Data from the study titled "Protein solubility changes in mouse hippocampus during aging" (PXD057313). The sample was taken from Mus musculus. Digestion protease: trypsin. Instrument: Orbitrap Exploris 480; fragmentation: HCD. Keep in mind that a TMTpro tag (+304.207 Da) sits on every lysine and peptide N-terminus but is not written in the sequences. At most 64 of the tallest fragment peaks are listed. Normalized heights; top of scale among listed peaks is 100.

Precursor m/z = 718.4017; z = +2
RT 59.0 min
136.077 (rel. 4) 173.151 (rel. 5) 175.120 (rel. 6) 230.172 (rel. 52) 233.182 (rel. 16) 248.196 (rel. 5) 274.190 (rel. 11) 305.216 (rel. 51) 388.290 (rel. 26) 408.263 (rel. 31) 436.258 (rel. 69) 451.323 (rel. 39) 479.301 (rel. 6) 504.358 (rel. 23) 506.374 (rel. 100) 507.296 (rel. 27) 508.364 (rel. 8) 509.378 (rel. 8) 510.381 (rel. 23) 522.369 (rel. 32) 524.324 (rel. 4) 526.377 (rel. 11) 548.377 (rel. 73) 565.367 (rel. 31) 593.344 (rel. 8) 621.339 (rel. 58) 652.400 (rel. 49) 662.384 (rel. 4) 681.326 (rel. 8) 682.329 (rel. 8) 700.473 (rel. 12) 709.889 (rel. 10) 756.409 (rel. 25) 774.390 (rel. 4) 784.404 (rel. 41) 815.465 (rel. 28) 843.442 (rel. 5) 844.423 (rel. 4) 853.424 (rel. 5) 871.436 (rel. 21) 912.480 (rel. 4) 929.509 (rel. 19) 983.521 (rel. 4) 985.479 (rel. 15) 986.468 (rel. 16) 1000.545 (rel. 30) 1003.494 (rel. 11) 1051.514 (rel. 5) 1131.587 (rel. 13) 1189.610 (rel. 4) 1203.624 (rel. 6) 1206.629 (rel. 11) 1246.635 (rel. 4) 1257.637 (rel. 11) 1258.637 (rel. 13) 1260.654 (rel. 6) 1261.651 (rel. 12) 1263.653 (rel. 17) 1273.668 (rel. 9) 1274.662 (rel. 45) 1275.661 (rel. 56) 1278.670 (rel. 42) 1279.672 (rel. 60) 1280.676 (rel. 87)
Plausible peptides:
1. MANYSNK (0.99)
Mods: only the fixed ones; Molecular formula: C50[13C]14H104N12[15N]4O18S; Monoisotopic mass: 1434.7786 Da; Precursor mass error: +7.1 ppm; Backbone bonds with an ion: 6 of 6; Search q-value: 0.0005; Organism: Mus musculus; Precursor neutral mass: 1434.789 Da
Peak identities:
* 451.323 = y1
* 565.367 = y2
* 652.400 = y3
* 815.465 = y4
* 929.509 = y5
* 1000.545 = y6
* 436.258 = b1
* 507.296 = b2
* 621.339 = b3
* 784.404 = b4
* 871.436 = b5
* 985.479 = b6
* 912.480 = y5-NH3
* 983.521 = y6-NH3
* 853.424 = b5-H2O
* 408.263 = a1
* 479.301 = a2
* 593.344 = a3
* 756.409 = a4
* 843.442 = a5
* 709.889 = p-NH3^2
* 136.077 = imm(Y)
* 305.216 = cleaved tag